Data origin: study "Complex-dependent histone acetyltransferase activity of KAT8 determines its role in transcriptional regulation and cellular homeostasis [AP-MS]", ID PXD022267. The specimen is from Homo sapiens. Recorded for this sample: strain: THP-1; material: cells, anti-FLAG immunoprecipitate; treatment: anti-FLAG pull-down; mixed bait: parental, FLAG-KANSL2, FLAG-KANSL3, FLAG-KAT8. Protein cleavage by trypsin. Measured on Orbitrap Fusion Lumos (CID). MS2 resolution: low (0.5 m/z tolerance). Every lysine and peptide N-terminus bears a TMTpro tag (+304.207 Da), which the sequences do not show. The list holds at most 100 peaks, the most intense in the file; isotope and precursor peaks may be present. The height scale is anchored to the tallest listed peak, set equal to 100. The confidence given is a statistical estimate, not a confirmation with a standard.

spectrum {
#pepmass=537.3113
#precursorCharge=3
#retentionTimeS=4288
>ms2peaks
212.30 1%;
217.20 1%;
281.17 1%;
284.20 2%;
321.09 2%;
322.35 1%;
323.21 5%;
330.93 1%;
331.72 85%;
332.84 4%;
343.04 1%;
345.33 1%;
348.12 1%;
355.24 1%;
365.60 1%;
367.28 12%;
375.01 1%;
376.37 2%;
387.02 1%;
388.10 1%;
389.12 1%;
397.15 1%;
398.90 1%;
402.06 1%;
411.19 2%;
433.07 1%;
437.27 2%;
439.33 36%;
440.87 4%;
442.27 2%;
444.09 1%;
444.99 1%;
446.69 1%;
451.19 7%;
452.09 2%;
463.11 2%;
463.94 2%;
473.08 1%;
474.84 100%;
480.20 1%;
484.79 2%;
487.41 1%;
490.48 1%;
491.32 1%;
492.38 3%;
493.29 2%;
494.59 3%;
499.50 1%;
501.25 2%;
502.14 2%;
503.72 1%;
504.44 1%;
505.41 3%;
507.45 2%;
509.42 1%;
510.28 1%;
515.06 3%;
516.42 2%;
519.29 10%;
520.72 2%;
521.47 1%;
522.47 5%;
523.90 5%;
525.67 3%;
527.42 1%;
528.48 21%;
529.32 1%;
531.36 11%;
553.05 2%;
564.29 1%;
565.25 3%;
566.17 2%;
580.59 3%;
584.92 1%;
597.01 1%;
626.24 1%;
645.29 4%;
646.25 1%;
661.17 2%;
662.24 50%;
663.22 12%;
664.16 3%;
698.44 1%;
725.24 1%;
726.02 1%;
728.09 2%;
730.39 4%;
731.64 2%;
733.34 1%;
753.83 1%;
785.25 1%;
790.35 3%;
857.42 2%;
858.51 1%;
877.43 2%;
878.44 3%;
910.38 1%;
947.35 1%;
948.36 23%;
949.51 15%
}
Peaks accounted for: 331.72 is y3 2+; 367.28 is y4 2+; 439.33 is b6 2+; 440.87 is y5 2+; 451.19 is y1; 452.09 is y1 M+1; 474.84 is b7 2+; 505.41 is y6 2+; 531.36 is p-H2O 3+; 565.25 is y2; 566.17 is y2 M+1; 645.29 is y3-NH3; 646.25 is y3-NH3 M+1; 662.24 is y3; 663.22 is y3 M+1; 730.39 is b5; 877.43 is b6; 948.36 is b7; 949.51 is b7 M+1
Shortlist:
1) APGAEFAPNK: 0.99
Mods: only the fixed ones
Elemental formula: C61[13C]14H118N14[15N]4O20
Theoretical neutral mass: 1608.9121 Da
Bonds covered: 6 of 9
From protein: Non-POU domain-containing octamer-binding protein (NONO, Q15233)
Measured neutral mass: 1608.912 Da
Residues the ladder does not order: A1-A4